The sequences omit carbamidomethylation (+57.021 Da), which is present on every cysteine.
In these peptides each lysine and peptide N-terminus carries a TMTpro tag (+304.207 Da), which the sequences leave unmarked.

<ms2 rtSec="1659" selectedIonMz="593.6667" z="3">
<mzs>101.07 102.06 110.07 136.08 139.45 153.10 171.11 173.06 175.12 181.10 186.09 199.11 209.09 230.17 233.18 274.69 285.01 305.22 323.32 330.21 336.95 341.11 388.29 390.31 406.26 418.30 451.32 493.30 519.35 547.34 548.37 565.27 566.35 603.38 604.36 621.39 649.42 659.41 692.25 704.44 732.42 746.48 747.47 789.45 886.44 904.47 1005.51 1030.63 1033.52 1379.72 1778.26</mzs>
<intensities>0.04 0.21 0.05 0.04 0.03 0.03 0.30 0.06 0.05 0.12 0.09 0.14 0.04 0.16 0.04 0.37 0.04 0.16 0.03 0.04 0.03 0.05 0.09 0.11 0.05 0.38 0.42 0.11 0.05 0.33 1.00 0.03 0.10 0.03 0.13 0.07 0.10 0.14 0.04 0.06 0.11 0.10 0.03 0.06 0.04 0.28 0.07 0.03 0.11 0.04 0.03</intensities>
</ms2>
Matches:
1) LEGQGDEPTPK (firm, 99%)
Modifications: only the fixed ones; Mass error: +4.2 ppm; Bond coverage: 10 of 10; Source protein: Protein SGT1 homolog (Sugt1, Q9CX34); Order not fixed by the main ion series: none
Annotation: 101.07 = imm Q, 102.06 = imm E, 171.11 = int PT-CO, 173.06 = int GD, 181.10 = int PT-H2O, 186.09 = int GQ, 199.11 = int PT, 274.69 = y2++, 305.22 = whole tag, 390.31 = a1, 418.30 = b1, 451.32 = y1, 519.35 = a2, 547.34 = b2, 548.37 = y2, 604.36 = b3, 649.42 = y3, 732.42 = b4, 746.48 = y4, 789.45 = b5, 904.47 = b6, 1033.52 = b7

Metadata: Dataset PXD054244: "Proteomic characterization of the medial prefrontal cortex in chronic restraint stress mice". Material from Mus musculus was analysed. Sample details: material: medial prefrontal cortex. Enzymatic digestion was performed using trypsin. Spectra were acquired on Orbitrap Fusion Lumos.